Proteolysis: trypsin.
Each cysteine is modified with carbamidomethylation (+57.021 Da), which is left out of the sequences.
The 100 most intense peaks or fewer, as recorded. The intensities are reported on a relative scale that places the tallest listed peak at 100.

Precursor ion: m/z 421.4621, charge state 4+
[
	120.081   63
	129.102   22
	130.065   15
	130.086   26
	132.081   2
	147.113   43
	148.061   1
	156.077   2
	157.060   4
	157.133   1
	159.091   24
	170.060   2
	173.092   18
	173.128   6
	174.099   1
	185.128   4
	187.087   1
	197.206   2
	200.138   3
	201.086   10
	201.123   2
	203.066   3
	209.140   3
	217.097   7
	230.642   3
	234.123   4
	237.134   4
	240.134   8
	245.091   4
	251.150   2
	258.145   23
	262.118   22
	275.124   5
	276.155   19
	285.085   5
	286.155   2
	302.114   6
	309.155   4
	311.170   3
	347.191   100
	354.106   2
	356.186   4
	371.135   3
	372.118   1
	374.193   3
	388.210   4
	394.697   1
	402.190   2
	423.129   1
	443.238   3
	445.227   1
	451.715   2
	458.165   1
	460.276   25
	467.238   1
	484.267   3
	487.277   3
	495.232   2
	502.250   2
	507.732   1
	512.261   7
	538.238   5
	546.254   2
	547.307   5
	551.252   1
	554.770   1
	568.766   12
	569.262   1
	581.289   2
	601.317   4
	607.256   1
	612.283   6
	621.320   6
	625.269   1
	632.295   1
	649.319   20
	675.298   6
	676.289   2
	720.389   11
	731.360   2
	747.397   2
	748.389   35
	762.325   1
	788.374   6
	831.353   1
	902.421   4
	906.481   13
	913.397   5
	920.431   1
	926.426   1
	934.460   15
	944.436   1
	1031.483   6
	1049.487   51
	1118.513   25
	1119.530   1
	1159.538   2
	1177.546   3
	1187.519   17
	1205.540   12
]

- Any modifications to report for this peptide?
  No modification to report.

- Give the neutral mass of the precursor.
  1681.819 Da, i.e. (m/z − 1.00728) × 4.

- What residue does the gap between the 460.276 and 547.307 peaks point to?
  Between the peaks lies a gap of 87.031, matching serine (S), for which the residue mass is 87.032.

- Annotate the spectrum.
  147.113 y1+, 276.155 y2+, 347.191 y3+, 174.099 y3++, 460.276 y4+, 230.642 y4++, 547.307 y5+, 356.186 y12++++, 262.118 b2+, 512.261 b4+, 649.319 b5+, 748.389 b6+, 934.460 b7+, 1049.487 b8+, 568.766 b9++, 612.283 b10++, 129.102 y1-H2O+, 130.086 y1-NH3+, 258.145 y2-H2O+, 245.091 b2-NH3+, 495.232 b4-NH3+, 632.295 b5-NH3+, 731.360 b6-NH3+, 1031.483 b8-H2O+, 1118.513 b9-H2O+, 1205.540 b10-H2O+, 234.123 a2+, 484.267 a4+, 621.320 a5+, 720.389 a6+, 157.133 int IA-CO, 173.092 int AE-CO, 173.128 int SI-CO, 185.128 int IA, 201.086 int AE, 201.123 int SI, 203.066 int DS, 209.140 int HV-CO, 237.134 int HV, 251.150 int LH, 275.124 int HH, 286.155 int VW, 302.114 int WD, 374.193 int HHV, 388.210 int LHH, 487.277 int LHHV, 502.250 int NLHH, 538.238 int HVWD, 120.081 imm. F, 159.091 imm. W

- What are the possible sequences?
  FNLHHVWDSSIAEK (99%)